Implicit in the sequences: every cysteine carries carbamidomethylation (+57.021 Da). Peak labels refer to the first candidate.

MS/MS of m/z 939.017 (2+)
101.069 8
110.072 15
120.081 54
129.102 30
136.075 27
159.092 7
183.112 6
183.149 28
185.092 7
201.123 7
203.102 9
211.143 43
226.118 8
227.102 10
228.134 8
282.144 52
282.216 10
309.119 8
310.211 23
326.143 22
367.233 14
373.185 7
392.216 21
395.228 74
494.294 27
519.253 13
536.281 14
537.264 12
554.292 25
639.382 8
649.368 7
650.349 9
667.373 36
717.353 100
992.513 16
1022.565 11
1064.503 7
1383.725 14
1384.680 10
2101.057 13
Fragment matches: 392.216 = y3 +PLY, 717.353 = y7, 1383.725 = y13, 185.092 = b2 +(+42.01)-AA, 282.144 = b3 +P, 395.228 = b4 +L, 494.294 = b5 +V, 367.233 = a4, 310.211 = int. PLV, 326.143 = int. PGGN, 536.281 = int. PGGNPL, 554.292 = int. PLSQQ, 667.373 = int. PLSQQI, 101.069 = imm. Q, 136.075 = imm. Y
Peptide call: (+42.01)-AAPLVPLSQQIPGGNPLY (high)
Modified residues: acetylation on the N-terminus | Formula: C87H137N21O25 | Monoisotopic mass: 1876.0094 Da | Intensity explained: 57% | Cleavages seen: 6 of 17 | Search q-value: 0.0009 | Source protein: Epidermal growth factor receptor substrate 15-like 1 (Eps15l1, Q60902) | Taxon: Mus musculus

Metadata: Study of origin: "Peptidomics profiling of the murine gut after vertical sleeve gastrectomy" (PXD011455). Origin (species): Mus musculus. The sample: extract: 80% acetonitrile supernatant, HLB solid phase extraction, reduced and alkylated peptides. No protease digestion was performed before the peptides were measured. Tandem mass spectra were obtained on Q Exactive.